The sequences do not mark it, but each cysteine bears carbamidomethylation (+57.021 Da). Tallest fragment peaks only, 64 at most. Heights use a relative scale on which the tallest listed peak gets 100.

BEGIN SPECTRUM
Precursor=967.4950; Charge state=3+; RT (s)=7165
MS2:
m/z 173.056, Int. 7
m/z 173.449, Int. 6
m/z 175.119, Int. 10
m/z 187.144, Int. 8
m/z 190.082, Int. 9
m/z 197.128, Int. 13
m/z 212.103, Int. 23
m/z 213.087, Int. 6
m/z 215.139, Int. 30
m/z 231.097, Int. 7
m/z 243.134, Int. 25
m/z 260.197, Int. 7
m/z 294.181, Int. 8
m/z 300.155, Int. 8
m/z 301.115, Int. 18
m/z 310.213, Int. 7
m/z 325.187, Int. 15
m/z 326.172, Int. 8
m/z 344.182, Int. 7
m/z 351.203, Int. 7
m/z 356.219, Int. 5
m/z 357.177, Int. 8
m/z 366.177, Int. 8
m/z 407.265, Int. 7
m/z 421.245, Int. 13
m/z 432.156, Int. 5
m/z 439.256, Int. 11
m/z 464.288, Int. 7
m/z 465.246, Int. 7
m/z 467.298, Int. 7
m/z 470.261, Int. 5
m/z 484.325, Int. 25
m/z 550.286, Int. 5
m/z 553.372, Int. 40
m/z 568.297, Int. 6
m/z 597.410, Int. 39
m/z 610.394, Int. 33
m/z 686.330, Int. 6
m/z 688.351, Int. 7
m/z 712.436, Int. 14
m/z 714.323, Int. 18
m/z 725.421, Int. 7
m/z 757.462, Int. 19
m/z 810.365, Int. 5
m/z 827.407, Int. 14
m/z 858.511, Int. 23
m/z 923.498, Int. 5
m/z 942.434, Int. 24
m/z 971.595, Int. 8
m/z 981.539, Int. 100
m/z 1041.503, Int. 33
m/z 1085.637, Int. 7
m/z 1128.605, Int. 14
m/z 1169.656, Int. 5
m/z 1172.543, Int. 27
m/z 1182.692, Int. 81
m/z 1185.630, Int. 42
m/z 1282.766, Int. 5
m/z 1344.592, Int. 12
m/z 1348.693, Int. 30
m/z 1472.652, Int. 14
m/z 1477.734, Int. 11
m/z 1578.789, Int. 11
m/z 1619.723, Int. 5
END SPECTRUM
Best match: AGADYVHIDVMDGQFVPNLTFGPPVIK, probability 99%
Calculated monoisotopic mass: 2899.4579 Da
Precursor error: +1.8 ppm
Cleavages seen: 16 of 26
Protein match: Ribulose-phosphate 3-epimerase (rpe, D5RAU4)
Residues: 29-55
Protein's organism: Fusobacterium nucleatum
Observed mass: 2899.463 Da
Residues whose order the peaks leave open: A1-H7, D12-G13, P23-V25, I26-K27
Peak identities: y2 260.197; y5 553.372; y6 610.394; y7 757.462; y8 858.511; y9 971.595; y10 1085.637; y11 1182.692; b7 714.323; b8 827.407; b9 942.434; b10 1041.503; b11 1172.543; b13 1344.592; b14 1472.652; b15 1619.723; b15^2 810.365; y8-NH3^2 421.245; a7 686.330; PPV internal 294.181; DGQ internal 301.115; PVI internal 310.213; PNL internal 325.187; GPPV internal 351.203; HID internal 366.177; PPVI internal 407.265; MDGQ internal 432.156; VHID internal 465.246

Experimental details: The sample was taken from Fusobacterium nucleatum subsp. nucleatum ATCC 23726. Protein cleavage by trypsin. The mass spectrometer used was Orbitrap Fusion, with HCD as the fragmentation method.